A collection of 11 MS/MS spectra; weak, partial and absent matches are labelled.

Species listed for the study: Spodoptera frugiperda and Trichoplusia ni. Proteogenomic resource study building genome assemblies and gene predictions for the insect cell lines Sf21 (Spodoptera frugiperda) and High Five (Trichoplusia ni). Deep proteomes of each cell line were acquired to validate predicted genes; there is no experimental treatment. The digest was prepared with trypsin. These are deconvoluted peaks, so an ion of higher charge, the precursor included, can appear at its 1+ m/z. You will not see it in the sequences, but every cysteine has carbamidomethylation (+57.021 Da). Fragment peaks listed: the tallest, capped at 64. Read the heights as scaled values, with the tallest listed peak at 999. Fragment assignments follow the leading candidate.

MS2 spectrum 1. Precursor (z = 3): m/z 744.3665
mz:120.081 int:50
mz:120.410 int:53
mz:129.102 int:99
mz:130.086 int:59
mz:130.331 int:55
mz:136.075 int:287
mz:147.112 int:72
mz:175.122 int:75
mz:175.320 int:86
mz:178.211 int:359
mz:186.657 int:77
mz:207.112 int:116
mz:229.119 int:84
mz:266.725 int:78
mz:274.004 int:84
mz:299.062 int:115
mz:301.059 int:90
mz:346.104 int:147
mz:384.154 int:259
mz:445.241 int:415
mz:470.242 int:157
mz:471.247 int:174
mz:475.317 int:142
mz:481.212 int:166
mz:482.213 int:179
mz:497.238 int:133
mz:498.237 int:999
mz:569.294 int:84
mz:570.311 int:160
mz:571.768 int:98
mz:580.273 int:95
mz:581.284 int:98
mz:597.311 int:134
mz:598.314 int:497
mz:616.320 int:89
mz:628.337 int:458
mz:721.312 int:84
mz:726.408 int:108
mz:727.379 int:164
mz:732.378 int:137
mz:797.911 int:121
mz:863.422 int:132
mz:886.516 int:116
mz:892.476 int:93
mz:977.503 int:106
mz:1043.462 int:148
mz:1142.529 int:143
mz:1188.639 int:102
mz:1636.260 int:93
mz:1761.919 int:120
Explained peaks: 147.112 is y1 +K, 445.241 is y5, 732.378 is y8 +VGM, 863.422 is y9 +M, 1188.639 is y12 +VIL, 470.242 is b4, 569.294 is b5 +V, 1043.462 is b9, 1142.529 is b10 +V, 571.768 is b10²⁺, 129.102 is y1-H2O, 130.086 is y1-NH3
Suggested sequence: RPDTVGQCEVILMVGMPGSGK
Certainty: fairly high

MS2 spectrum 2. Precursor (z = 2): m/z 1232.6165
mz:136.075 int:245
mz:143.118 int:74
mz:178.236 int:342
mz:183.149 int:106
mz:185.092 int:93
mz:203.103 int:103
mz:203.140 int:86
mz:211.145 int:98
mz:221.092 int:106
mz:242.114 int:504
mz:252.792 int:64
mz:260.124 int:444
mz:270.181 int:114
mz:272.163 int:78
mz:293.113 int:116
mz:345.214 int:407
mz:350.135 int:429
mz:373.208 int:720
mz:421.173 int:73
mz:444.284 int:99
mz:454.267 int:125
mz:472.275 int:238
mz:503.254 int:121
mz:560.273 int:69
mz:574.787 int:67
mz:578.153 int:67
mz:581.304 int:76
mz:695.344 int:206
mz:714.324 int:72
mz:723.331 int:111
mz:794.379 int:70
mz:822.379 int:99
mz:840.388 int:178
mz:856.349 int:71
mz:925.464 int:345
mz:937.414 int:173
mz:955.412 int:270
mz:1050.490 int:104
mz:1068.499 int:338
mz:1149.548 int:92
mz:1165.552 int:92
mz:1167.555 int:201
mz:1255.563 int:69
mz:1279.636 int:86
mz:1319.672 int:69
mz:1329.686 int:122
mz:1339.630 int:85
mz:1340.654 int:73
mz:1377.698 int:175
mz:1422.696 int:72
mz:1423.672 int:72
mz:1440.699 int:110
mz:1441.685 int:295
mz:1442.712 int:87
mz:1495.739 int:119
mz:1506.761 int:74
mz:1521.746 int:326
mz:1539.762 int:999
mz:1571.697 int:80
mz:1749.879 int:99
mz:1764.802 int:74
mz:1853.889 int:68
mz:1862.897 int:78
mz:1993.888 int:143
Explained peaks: 203.140 is y2 +AL, 925.464 is y8, 203.103 is b2 +TT, 260.124 is b3 +G, 373.208 is b4 +I, 472.275 is b5 +V, 1339.630 is b14, 1440.699 is b15 +T, 1539.762 is b16 +V, 1749.879 is b18 +PI, 185.092 is b2-H2O, 242.114 is b3-H2O, 454.267 is b5-H2O, 1422.696 is b15-H2O, 1521.746 is b16-H2O, 345.214 is a4, 444.284 is a5, 183.149 is int. PI-CO, 211.145 is int. PI, 221.092 is int. GY, 270.181 is int. GIV, 293.113 is int. YE, 350.135 is int. YEG, 421.173 is int. EGYA, 560.273 is int. PIYEG, 723.331 is int. PIYEGY, 136.075 is imm. Y
Suggested sequence: TTGIVLDSGDGVSHTVPIYEGYAL
Certainty: fairly high

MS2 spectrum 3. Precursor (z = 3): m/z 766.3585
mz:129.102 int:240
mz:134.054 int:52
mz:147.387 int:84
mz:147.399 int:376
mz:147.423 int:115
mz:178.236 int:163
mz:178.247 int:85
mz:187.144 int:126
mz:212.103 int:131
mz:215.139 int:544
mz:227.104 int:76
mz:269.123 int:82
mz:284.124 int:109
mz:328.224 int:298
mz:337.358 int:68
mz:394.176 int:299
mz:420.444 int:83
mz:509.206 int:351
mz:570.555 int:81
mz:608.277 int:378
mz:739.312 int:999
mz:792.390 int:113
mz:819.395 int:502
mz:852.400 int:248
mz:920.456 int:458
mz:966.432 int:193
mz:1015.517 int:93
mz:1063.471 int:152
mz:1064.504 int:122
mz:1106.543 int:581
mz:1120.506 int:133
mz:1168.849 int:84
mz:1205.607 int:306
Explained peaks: 394.176 is y3 +CSK, 509.206 is y4 +D, 608.277 is y5 +V, 739.312 is y6 +M, 852.400 is y7 +I, 966.432 is y8 +N, 1063.471 is y9 +P, 1120.506 is y10 +G, 792.390 is b6, 129.102 is y1-H2O, 269.123 is int. GPN, 284.124 is int. GPE
Suggested sequence: KIWCFGPEGTGPNIMVDCSK with an M+1 precursor
Certainty: fairly high

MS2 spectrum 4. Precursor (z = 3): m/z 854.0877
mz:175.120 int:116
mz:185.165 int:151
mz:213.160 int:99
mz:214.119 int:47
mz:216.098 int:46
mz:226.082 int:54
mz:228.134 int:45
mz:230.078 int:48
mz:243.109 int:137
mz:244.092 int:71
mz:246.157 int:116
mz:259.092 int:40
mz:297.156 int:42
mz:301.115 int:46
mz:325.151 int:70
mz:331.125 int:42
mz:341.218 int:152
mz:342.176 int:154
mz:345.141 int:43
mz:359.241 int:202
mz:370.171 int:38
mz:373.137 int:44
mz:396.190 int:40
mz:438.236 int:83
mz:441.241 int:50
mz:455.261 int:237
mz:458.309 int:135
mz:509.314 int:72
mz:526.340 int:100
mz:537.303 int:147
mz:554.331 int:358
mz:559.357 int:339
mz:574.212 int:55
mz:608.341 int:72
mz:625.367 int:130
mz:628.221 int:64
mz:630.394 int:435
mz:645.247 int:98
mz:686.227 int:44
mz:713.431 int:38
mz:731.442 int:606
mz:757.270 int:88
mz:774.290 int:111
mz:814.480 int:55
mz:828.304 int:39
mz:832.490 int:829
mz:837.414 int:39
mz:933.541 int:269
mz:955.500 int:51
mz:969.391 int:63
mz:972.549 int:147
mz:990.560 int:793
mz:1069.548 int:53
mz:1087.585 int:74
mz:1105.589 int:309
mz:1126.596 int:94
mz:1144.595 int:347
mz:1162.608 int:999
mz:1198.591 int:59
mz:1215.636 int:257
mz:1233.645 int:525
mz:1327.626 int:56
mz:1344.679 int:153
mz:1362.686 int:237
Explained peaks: 175.120 is y1 +R, 246.157 is y2 +A, 359.241 is y3 +L, 458.309 is y4 +V, 559.357 is y5 +T, 630.394 is y6 +A, 731.442 is y7 +T, 832.490 is y8 +T, 933.541 is y9 +T, 990.560 is y10 +G, 1105.589 is y11 +D, 1162.608 is y12 +G, 1233.645 is y13 +A, 1362.686 is y14 +E, 213.160 is b2 +LV, 341.218 is b3 +Q, 455.261 is b4 +N, 554.331 is b5 +V, 625.367 is b6 +A, 1327.626 is b12, 713.431 is y7-H2O, 814.480 is y8-H2O, 972.549 is y10-H2O, 1087.585 is y11-H2O, 1144.595 is y12-H2O, 1215.636 is y13-H2O, 1344.679 is y14-H2O, 438.236 is b4-NH3, 537.303 is b5-NH3, 608.341 is b6-NH3, 837.414 is b8-NH3, 185.165 is a2, 214.119 is int. NV, 216.098 is int. TN, 226.082 is int. NE-H2O, 228.134 is int. VQ, 230.078 is int. NN(+0.98), 243.109 is int. QN, 244.092 is int. NE, 259.092 is int. EE, 301.115 is int. ANN(+0.98), 331.125 is int. NN(+0.98)T, 342.176 is int. VQN, 345.141 is int. TNE, 373.137 is int. NEE
Suggested sequence: LVQNVANN(+0.98)TNEEAGDGTTTATVLAR
Certainty: low
Lower-ranked matches: LVQNVAN(+0.98)NTNEEAGDGTTTATVLAR (very low)
The peaks do not settle the modification site.

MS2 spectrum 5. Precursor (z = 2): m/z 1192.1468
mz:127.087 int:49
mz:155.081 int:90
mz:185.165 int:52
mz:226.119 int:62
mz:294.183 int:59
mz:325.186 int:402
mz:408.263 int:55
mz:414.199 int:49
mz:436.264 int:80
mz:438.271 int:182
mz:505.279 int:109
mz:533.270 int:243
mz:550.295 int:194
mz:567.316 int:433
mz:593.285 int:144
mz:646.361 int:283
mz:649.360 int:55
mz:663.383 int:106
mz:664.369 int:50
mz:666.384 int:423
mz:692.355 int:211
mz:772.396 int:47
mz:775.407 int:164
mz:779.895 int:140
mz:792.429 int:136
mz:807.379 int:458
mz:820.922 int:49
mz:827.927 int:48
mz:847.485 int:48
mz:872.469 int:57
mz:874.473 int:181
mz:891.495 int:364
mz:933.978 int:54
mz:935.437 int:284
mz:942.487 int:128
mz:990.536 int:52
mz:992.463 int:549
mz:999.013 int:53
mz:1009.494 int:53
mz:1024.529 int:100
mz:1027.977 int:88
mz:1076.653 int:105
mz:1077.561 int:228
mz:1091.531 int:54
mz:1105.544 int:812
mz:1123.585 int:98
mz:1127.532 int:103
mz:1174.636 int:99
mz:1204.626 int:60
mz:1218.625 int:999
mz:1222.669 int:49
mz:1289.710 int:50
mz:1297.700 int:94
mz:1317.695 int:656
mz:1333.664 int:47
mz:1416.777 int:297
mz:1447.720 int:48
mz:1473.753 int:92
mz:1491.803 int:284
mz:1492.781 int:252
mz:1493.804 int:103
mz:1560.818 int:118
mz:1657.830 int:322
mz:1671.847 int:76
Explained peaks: 1297.700 is y12, 649.360 is y12²⁺, 1491.803 is y14 +PP, 155.081 is b2 +GP, 226.119 is b3 +A, 436.264 is b5 +PL, 550.295 is b6 +N, 663.383 is b7 +L, 792.429 is b8 +E, 891.495 is b9 +V, 1222.669 is b12 +PPH, 533.270 is b6-NH3, 646.361 is b7-NH3, 775.407 is b8-NH3, 874.473 is b9-NH3, 1204.626 is b12-H2O, 127.087 is a2, 408.263 is a5, 294.183 is int. VPP, 325.186 is int. PLN, 414.199 is int. DQGI, 438.271 is int. PLNL, 567.316 is int. PLNLE, 593.285 is int. PPHNF, 666.384 is int. PLNLEV, 692.355 is int. PPHNFV
Suggested sequence: GPAPLNLEVPPHNFVDQGILVVG with an M+1 precursor
Certainty: fairly high

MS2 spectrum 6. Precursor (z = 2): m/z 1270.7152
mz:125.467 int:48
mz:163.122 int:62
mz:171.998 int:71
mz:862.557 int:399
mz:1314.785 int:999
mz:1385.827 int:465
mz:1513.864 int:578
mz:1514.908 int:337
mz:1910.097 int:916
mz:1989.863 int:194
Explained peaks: 862.557 is y8, 1314.785 is y14, 1385.827 is y15 +A, 1513.864 is y17 +GA, 1910.097 is y20 +PWL
Suggested sequence: VSGVTWPWLGAAPAAAAAPPLVLAPR with an M+1 precursor
Certainty: low

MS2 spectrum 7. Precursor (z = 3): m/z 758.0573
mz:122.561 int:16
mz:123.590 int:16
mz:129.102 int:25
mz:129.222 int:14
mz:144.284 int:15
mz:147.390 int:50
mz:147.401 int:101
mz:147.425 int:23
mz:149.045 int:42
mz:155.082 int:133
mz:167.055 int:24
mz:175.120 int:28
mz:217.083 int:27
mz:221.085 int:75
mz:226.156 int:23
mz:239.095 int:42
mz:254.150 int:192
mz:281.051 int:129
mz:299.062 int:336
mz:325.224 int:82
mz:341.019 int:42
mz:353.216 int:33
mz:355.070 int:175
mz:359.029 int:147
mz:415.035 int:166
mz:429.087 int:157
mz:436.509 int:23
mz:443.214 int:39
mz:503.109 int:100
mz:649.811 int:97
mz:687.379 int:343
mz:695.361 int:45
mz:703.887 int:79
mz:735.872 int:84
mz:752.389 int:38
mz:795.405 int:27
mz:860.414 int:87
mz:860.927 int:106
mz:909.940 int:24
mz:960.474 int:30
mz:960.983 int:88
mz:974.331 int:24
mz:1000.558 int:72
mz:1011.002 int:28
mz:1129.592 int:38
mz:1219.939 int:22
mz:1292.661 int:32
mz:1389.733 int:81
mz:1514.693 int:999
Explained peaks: 175.120 is y1 +R, 687.379 is y7, 1000.558 is y10 +GQK, 1129.592 is y11 +E, 1292.661 is y12 +Y, 1389.733 is y13 +P, 695.361 is y13²⁺, 752.389 is y14²⁺ +N, 860.414 is y16²⁺ +N(+0.98)T, 909.940 is y17²⁺ +V, 960.474 is y18²⁺ +T, 155.082 is b2 +PG, 254.150 is b3 +V, 353.216 is b4 +V, 226.156 is a3, 325.224 is a4
Suggested sequence: PGVVTVN(+0.98)TNPYEGQKPGTSGLR
Certainty: medium
Lower-ranked matches: PGVVTVNTN(+0.98)PYEGQKPGTSGLR (very low)
The peaks do not settle the modification site.

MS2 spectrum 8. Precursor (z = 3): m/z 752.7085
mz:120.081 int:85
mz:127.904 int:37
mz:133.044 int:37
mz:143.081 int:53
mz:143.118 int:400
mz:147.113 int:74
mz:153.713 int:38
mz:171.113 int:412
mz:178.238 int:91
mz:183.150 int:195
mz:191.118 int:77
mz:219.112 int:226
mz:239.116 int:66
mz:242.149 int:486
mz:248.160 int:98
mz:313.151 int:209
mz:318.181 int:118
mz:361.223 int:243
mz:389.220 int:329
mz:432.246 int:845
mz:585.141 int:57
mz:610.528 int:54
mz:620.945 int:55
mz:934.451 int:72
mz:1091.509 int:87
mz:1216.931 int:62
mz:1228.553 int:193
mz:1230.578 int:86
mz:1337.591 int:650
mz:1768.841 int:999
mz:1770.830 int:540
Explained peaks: 147.113 is y1 +K, 248.160 is y2 +T, 432.246 is y4 +PS, 1091.509 is y10, 1228.553 is y11 +H, 1768.841 is y16, 934.451 is y17²⁺ +V, 171.113 is b2 +AV, 242.149 is b3 +A, 389.220 is b4 +F, 143.118 is a2, 361.223 is a4, 191.118 is int. AF-CO, 219.112 is int. AF, 318.181 is int. VAF, 120.081 is imm. F
Suggested sequence: AVAFVPISGWHGDNMLEPSTK
Certainty: fairly high

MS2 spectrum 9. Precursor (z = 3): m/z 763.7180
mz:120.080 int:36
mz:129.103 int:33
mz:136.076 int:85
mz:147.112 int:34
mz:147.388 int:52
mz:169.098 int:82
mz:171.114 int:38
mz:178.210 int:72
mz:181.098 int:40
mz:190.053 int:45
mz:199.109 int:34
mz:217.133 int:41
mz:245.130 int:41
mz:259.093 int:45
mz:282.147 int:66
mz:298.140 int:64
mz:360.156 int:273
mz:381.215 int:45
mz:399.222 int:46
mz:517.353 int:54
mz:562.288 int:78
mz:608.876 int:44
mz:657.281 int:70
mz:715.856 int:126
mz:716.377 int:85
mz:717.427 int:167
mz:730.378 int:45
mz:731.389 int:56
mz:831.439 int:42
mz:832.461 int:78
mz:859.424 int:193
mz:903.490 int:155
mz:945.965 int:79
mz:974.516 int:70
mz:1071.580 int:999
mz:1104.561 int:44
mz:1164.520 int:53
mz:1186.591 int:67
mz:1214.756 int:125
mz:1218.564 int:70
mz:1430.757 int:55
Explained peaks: 147.112 is y1 +K, 517.353 is y4 +TLR, 717.427 is y6 +AE, 832.461 is y7 +D, 903.490 is y8 +A, 974.516 is y9 +A, 1071.580 is y10 +P, 1186.591 is y11 +D, 715.856 is y13²⁺ +PF, 945.965 is y17²⁺, 199.109 is b2 +TP, 399.222 is b4 +TV, 562.288 is b5 +Y, 730.378 is b7 +PA, 859.424 is b8 +E, 1218.564 is b11 +PFD, 129.103 is y1-H2O, 181.098 is b2-H2O, 282.147 is b3-H2O, 381.215 is b4-H2O, 171.114 is a2, 169.098 is int. PA, 217.133 is int. PF-CO, 245.130 is int. PF, 298.140 is int. PAE, 360.156 is int. PFD, 120.080 is imm. F, 136.076 is imm. Y
Suggested sequence: TPTVYPAEPFDPAADAETLRK
Certainty: high

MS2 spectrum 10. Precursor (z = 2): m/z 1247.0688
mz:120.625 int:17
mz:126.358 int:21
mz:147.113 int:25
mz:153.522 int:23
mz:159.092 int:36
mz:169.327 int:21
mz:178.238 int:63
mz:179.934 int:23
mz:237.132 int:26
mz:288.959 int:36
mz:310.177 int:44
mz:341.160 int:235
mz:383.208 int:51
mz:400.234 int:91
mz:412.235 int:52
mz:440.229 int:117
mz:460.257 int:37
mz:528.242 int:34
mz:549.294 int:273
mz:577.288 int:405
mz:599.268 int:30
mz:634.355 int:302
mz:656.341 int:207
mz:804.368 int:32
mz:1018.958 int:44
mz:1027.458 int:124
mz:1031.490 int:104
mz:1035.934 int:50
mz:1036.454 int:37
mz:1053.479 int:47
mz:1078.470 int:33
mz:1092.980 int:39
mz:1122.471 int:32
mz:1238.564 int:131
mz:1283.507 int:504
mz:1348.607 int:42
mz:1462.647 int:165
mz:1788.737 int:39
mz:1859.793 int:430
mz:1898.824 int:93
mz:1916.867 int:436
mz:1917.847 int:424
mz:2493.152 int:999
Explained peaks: 147.113 is y1 +K, 310.177 is y2 +Y, 634.355 is y5 +PNL, 1348.607 is y11, 1462.647 is y12 +N, 1916.867 is y16, 1027.458 is y17²⁺ +H, 341.160 is b3 +GPW, 440.229 is b4 +V, 577.288 is b5 +H, 1031.490 is b9, 1859.793 is b16, 1035.934 is b18²⁺ +PN, 1898.824 is y16-H2O, 1018.958 is y17-NH3²⁺, 656.341 is b6-H2O, 412.235 is a4, 549.294 is a5, 1238.564 is parent-NH3²⁺, 383.208 is int. PWV, 159.092 is imm. W
Suggested sequence: GPWVHPEIDNPEYTSDPNLYK, carrying a sodium ion in place of a proton (+21.982 Da) at an undetermined site
Certainty: low

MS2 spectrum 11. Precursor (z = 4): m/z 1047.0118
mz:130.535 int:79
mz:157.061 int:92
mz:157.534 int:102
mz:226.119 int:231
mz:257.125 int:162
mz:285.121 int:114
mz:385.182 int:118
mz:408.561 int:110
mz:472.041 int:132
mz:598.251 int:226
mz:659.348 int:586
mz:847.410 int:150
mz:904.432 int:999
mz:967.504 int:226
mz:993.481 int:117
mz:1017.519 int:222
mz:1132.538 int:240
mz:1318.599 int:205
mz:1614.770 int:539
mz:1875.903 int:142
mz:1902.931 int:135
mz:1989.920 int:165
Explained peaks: 659.348 is y7, 847.410 is y9 +GM, 904.432 is y10 +G, 1017.519 is y11 +L, 1132.538 is y12 +D, 1318.599 is y14 +GE, 1614.770 is y17 +PQA, 257.125 is b2 +QQ, 385.182 is b3 +Q, 993.481 is b8-NH3, 226.119 is int. PQ, 598.251 is int. PQAGED
Suggested sequence: QQQQQQQLYVQELQQRPDGFVPQAGEDLGGMGAGVEAR with an M+1 precursor
Certainty: low